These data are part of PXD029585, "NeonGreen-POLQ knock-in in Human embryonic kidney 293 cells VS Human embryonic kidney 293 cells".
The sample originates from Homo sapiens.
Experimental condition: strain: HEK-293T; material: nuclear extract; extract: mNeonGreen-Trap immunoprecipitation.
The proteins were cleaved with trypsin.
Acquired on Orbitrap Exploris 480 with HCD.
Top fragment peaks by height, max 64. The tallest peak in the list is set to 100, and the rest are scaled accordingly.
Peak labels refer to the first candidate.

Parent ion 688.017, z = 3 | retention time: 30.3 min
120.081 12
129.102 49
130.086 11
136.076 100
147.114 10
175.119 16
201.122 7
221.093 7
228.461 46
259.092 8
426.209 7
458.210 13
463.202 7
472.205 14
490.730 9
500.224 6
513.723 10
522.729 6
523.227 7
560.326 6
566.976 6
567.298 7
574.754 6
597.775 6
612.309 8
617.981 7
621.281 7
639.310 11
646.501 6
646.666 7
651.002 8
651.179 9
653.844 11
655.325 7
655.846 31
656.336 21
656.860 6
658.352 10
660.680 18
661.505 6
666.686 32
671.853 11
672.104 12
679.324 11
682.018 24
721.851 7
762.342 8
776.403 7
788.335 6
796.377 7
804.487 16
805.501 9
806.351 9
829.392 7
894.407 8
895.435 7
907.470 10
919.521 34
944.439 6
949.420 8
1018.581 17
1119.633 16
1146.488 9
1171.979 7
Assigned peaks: 147.114 [y1], 804.487 [y7], 919.521 [y8], 1018.581 [y9], 1119.633 [y10], 560.326 [y10++], 566.976 [y15+++], 907.470 [y16++], 806.351 [b7], 472.205 [b8++], 522.729 [b9++], 129.102 [y1-H2O], 130.086 [y1-NH3], 788.335 [b7-H2O], 463.202 [b8-H2O++], 513.723 [b9-H2O++], 221.093 [a2], 666.686 [prec-CH4SO+++], 682.018 [prec-H2O+++], 523.227 [b9++ isotope]
Top candidate: TM[+15.9949]DGRQTHTVDSLSRLTK (0.90)
Modified residues: oxidation on M2 | Formula: C83H144N28O31S | Intensity explained: 36% | Bonds covered: 8 of 17 | Source protein: E3 ubiquitin-protein ligase UHRF1 (UHRF1, Q96T88) | Location: 7-24 | Organism: Homo sapiens | Precursor neutral mass: 2061.029 Da | Residues whose order the peaks leave open: T1-M2, G4-T7, S12-T17